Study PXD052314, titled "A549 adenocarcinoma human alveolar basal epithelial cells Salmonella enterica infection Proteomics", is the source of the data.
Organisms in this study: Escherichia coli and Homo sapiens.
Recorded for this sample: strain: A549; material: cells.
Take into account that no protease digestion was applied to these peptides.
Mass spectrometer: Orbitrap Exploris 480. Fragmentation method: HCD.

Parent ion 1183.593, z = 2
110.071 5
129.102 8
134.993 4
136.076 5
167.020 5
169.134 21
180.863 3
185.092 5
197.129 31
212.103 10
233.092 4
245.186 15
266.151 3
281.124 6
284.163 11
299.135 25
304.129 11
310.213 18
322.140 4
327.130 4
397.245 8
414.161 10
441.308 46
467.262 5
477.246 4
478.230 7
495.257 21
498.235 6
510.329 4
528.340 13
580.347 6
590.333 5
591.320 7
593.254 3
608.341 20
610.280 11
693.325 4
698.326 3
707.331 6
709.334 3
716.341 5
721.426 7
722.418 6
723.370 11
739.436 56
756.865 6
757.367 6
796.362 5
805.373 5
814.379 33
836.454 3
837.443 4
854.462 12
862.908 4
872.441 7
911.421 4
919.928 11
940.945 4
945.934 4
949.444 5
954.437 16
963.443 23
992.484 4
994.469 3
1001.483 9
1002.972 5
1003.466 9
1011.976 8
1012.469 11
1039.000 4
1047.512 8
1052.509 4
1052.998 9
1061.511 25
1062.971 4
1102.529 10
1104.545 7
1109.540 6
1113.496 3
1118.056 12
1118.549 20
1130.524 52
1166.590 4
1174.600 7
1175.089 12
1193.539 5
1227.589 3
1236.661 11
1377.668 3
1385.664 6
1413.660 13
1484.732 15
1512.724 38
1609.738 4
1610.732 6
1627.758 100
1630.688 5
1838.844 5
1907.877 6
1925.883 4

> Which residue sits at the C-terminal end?
L/I, that is, leucine or isoleucine.

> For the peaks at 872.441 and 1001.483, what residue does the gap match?
The difference is 129.042, which corresponds to glutamate (E), residue mass 129.043.

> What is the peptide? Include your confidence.
1. YSALGSHREEPWVDPNSPVLL: 99%

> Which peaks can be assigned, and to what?
110.071 immonium H | 136.076 immonium Y | 169.134 internal PV-CO | 185.092 internal SP | 197.129 internal PV | 212.103 internal PN | 233.092 b2-H2O+ | 245.186 y2+ | 266.151 internal SPV-H2O | 281.124 internal PNS-H2O | 284.163 internal SPV | 299.135 internal PNS | 304.129 b3-H2O+ | 310.213 internal PVL | 322.140 b3+ | 327.130 internal DPN | 397.245 internal SPVL | 414.161 internal DPNS | 441.308 y4+ | 495.257 internal PNSPV | 498.235 internal PWVD | 510.329 y5-H2O+ | 528.340 y5+ | 608.341 internal PNSPVL | 698.326 b7-H2O+ | 707.331 b12++ | 709.334 internal PWVDPN | 716.341 b7+ | 721.426 y7-H2O+ | 739.436 y7+ | 756.865 b13++ | 757.367 b13++ iso1 | 805.373 b14-H2O++ | 814.379 b14++ | 836.454 y8-H2O+ | 837.443 y8-NH3+ | 854.462 y8+ | 862.908 b15++ | 872.441 b8+ | 911.421 b16-NH3++ | 919.928 b16++ | 954.437 b17-H2O++ | 963.443 b17++ | 1001.483 b9+ | 1002.972 b18-H2O++ | 1003.466 b18-NH3++ | 1011.976 b18++ | 1012.469 b18++ iso1 | 1052.509 b19-H2O++ | 1052.998 b19-NH3++ | 1061.511 b19++ | 1102.529 a10+ | 1109.540 b20-NH3++ | 1113.496 b10-NH3+ | 1118.056 b20++ | 1118.549 b20++ iso1 | 1130.524 b10+ | 1174.600 precursor-H2O++ | 1175.089 precursor-NH3++ | 1227.589 b11+ | 1236.661 y11+ | 1385.664 a12+ | 1413.660 b12+ | 1484.732 a13+ | 1512.724 b13+ | 1609.738 b14-H2O+ | 1610.732 b14-NH3+ | 1627.758 b14+ | 1838.844 b16+ | 1907.877 b17-H2O+ | 1925.883 b17+

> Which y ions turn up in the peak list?
y2, y4, y5, y7, y8 and y11.

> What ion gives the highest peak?
m/z 1627.758 is b14+: the first 14 residues (YSALGSHREEPWVD), charge 1+.